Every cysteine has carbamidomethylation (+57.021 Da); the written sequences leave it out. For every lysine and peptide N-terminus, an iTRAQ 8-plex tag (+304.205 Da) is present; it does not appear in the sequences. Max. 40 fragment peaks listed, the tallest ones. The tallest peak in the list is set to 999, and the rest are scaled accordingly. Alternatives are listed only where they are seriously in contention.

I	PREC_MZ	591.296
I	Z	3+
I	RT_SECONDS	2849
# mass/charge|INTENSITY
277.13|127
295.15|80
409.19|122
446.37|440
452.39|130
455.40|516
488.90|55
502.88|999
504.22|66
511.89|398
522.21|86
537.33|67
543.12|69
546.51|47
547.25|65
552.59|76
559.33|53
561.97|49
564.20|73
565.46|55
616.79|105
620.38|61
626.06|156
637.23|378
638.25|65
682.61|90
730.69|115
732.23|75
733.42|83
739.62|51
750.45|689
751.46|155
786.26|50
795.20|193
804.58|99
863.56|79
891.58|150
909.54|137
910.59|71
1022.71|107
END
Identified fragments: 295.15 [y2], 409.19 [y3], 522.21 [y4], 637.23 [y5], 750.45 [y6], 863.56 [y7], 452.39 [b1], 565.46 [b2], 909.54 [b5], 455.40 [b5++], 1022.71 [b6], 511.89 [b6++], 626.06 [b8++], 682.61 [b9++], 739.62 [b10++], 277.13 [y2-H2O], 504.22 [y4-H2O], 620.38 [y5-NH3], 733.42 [y6-NH3], 891.58 [b5-H2O], 502.88 [b6-H2O++], 559.33 [b7-H2O++], 730.69 [b10-H2O++], 795.20 [b11-H2O++], 537.33 [a2], 638.25 [y5 13C], 751.46 [y6 13C], 910.59 [b5 13C]
Call: M(+15.99)LDQTLLDLNEM(+15.99) - 0.99
Modifications: oxidation on M1 and oxidation on M12
Formula: C67[13C]7H126N17[15N]O27S2
Calculated monoisotopic mass: 1770.8686 Da
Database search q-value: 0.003
From protein: Tropomyosin alpha-3 chain (Tpm3, Q63610)
Residues: 237-248
Observed mass: 1770.866 Da
Residues whose order the peaks leave open: D3-T5, E11-M12

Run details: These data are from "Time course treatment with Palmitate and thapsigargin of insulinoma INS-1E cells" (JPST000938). The biological source of the sample is Rattus rattus. Sample details: material: INS-1E insulinoma cells; strain: INS-1E. Digest: trypsin. Instrument and fragmentation method: LTQ Orbitrap Velos, CID. MS2 resolution: low (0.5 m/z tolerance).